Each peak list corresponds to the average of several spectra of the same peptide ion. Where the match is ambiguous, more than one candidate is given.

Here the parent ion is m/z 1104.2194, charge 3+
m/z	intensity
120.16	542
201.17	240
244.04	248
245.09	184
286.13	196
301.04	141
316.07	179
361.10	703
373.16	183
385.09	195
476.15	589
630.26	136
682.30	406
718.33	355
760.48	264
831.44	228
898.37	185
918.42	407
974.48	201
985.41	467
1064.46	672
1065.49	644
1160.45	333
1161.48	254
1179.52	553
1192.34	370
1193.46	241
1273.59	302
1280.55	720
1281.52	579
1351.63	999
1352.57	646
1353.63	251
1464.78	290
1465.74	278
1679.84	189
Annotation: 120.16 [imm. F], 361.10 [y3], 476.15 [y4], 831.44 [a10 or y15-H2O 2+], 974.48 [b11], 1064.46 [y9], 1179.52 [y10], 1273.59 [b14-H2O], 1280.55 [y11], 1281.52 [y11 isotope], 1351.63 [y12], 1352.57 [y12 isotope], 1464.78 [y13], 1465.74 [y13 isotope], 1679.84 [y15]
Interpretation: VSAVDTTGAGDAFVAGVLSQLATDFSLLQDEGR, probability 0.90
Molecular formula: C143H228N38O52
Intensity explained: 56%

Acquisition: In terms of species, the sample is from Zea mays. The technique used to fragment the peptides was HCD. Fragment m/z values are accurate only to about 0.5.